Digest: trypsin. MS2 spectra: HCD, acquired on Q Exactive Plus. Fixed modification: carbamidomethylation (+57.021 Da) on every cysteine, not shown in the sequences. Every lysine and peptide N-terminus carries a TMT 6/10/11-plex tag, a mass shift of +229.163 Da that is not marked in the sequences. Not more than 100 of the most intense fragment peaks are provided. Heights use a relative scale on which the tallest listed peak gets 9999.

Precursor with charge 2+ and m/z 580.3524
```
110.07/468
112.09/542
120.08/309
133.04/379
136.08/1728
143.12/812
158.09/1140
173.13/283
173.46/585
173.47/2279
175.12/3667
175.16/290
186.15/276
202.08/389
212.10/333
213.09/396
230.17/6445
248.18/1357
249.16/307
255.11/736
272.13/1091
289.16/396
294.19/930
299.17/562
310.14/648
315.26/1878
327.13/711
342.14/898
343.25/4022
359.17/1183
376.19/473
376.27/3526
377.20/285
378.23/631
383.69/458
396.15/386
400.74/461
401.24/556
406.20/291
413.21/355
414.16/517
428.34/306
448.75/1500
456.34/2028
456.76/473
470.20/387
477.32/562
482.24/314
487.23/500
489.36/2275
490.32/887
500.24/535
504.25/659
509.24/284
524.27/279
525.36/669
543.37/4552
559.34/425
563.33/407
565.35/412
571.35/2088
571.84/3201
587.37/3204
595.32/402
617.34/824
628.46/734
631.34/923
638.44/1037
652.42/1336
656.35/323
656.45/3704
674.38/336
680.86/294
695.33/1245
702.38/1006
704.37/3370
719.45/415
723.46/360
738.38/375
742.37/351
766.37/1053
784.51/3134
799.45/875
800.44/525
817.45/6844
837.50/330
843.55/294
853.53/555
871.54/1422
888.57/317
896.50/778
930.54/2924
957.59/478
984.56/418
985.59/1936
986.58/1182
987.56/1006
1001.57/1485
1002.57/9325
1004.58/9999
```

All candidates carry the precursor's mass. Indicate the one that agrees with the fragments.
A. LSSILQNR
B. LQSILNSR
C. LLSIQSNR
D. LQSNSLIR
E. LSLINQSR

The answer is LLSIQSNR, option C. Matches (b and y ions) = 6 for A, 6 for B, 14 for C, 4 for D and 8 for E.

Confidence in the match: 99%
Matched peaks:
175.12	y1
289.16	y2
376.19	y3
504.25	y4
617.34	y5
704.37	y6
817.45	y7
343.25	b1
456.34	b2
543.37	b3
656.45	b4
784.51	b5
871.54	b6
985.59	b7
158.09	y1-NH3
272.13	y2-NH3
359.17	y3-NH3
487.23	y4-NH3
525.36	b3-H2O
638.44	b4-H2O
853.53	b6-H2O
315.26	a1
428.34	a2
628.46	a4
843.55	a6
957.59	a7
571.35	precursor-H2O^2+
571.84	precursor-NH3^2+
112.09	imm. R-NH3
230.17	whole tag
Probably mixed in: M(ox)FGNAPGGDSIQPPDPNK [z=4] - y1 376.27, y2 490.32, b2 524.27, y3 587.37, b4 695.33, b5 766.37, y5 799.45, y6 896.50